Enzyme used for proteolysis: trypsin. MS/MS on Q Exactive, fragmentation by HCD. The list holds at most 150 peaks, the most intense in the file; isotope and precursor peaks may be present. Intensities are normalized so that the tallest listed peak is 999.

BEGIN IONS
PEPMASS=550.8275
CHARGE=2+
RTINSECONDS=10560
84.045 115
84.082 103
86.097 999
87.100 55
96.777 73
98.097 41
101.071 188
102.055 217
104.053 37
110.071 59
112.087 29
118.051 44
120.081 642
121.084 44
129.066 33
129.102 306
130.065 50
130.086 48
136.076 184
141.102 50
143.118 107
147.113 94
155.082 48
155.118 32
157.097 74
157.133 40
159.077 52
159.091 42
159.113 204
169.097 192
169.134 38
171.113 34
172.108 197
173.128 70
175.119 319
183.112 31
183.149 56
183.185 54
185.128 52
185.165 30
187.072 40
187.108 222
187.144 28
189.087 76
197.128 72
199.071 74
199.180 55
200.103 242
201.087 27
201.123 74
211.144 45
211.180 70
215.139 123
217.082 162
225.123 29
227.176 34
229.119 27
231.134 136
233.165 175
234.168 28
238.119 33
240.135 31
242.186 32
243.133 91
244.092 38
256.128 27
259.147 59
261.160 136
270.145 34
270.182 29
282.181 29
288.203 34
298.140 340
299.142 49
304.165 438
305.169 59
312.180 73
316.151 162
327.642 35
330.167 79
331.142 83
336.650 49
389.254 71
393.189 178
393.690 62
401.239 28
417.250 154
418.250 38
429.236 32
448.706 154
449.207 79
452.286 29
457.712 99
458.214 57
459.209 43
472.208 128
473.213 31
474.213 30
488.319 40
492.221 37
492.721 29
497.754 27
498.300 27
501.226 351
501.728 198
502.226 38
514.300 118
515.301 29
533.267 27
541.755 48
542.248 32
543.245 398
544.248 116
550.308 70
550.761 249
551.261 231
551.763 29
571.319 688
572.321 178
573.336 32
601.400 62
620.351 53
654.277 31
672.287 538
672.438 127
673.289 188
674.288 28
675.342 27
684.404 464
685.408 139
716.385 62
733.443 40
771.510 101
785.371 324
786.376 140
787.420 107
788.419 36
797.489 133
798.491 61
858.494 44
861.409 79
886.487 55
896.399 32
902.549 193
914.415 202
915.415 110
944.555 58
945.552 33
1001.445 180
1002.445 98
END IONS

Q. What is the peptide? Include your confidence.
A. GVFLIGPLER, 99%

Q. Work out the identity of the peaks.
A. 84.045 (imm E-H2O) | 86.097 (imm L/I) | 87.100 (imm L/I isotope) | 102.055 (imm E) | 112.087 (imm R-NH3) | 120.081 (imm F) | 121.084 (imm F isotope) | 129.102 (a2+) | 157.097 (b2+) | 175.119 (y1+) | 304.165 (b3+) | 305.169 (b3+ isotope) | 389.254 (a4+) | 417.250 (b4+) | 418.250 (b4+ isotope) | 514.300 (y4+) | 515.301 (y4+ isotope) | 571.319 (y5+) | 572.321 (y5+ isotope) | 684.404 (b7+) | 685.408 (b7+ isotope) | 797.489 (b8+) | 798.491 (b8+ isotope) | 944.555 (y8+) | 945.552 (y8+ isotope)

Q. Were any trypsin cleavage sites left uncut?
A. None present.

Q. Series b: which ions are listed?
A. b2, b3, b4, b7 and b8.

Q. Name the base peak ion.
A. mz=86.097; ion=imm L/I; description=the immonium ion of leucine or isoleucine